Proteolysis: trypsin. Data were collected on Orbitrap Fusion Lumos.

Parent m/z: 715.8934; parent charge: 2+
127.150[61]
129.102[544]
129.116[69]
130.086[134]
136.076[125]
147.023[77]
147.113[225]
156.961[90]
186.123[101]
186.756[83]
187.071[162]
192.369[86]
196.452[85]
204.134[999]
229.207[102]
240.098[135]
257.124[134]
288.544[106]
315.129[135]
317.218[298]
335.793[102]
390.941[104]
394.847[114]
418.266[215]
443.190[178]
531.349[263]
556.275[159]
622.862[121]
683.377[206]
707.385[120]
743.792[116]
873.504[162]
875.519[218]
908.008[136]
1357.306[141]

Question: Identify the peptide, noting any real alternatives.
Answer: GEQQLKDTLTIGK
Chance of being right: 99%
Next best: none

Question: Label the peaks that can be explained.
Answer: y1-H2O at 129.102, y1-NH3 at 130.086, y1 at 147.113, y2-H2O at 186.123, b2 at 187.071, y2 at 204.134, int(QQ) at 257.124, b3 at 315.129, y3 at 317.218, y4 at 418.266, b4 at 443.190, y5 at 531.349, b5 at 556.275, y11 2+ at 622.862, p-NH3 2+ at 707.385, y8 at 875.519

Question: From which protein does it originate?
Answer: PKD domain containing protein (Fjoh_1410, A5FK25), residues 37 to 49.

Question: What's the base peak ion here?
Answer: Peak m/z 204.134 -> y2: the last 2 residues (GK), charge 1+.

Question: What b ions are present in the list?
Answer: b2, b3, b4 and b5.

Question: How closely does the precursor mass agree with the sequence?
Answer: The deviation from the calculated m/z of 715.8961 is -3.8 ppm.